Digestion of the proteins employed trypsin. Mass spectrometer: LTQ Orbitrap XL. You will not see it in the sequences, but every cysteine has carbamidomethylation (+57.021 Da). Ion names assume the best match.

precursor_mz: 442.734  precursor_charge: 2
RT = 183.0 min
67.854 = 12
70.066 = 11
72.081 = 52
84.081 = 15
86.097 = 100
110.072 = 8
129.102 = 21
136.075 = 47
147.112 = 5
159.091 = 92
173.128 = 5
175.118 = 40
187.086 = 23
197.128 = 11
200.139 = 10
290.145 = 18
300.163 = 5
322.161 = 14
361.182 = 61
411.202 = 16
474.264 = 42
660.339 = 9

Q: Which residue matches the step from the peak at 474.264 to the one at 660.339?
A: Observed 186.075, residue mass 186.079, matched to tryptophan (W).

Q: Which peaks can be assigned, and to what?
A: 86.10 (imm(L/I)), 159.09 (imm(W)), 361.18 (y3), 474.26 (y4), 175.12 (y1), 290.15 (y2), 411.20 (b3), 322.16 (y5-NH3++), 197.13 (a2), 660.34 (y5)

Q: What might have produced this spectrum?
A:
1) [-17.0265]-QLWLADR | very strong